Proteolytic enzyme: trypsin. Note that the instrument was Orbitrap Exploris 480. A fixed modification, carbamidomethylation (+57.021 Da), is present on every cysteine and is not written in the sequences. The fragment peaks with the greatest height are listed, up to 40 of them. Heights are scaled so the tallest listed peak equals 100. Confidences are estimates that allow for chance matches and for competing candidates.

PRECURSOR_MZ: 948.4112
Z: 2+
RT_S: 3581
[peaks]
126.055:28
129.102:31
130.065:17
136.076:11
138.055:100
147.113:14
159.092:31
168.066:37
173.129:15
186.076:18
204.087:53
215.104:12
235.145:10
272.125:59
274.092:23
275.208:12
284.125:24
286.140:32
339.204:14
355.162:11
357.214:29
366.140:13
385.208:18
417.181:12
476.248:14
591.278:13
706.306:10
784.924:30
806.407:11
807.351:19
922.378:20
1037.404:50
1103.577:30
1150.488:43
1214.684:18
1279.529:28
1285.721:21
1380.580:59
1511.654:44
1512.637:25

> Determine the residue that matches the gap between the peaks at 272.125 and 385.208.
The gap is 113.083, which matches leucine or isoleucine (L/I), residue mass 113.084.

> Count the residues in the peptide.
Its length is 17 residues.

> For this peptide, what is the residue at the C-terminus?
Lysine (K)

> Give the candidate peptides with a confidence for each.
VDGLMTEIDDTDDNNTK - almost certain

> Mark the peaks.
y1 147.113
y4 476.248
y5 591.278
y6 706.306
y7 807.351
y8 922.378
y9 1037.404
y10 1150.488
y11 1279.529
y12 1380.580
b2 215.104
b3 272.125
b4 385.208
y1-H2O 129.102
a4 357.214
internal-DGL 286.140
internal-DGLM 417.181

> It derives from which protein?
B30.2/SPRY domain-containing protein (si:ch211-14a17.10, A0A8P4GA14), residues 567 to 583.

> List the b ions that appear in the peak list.
b2, b3 and b4.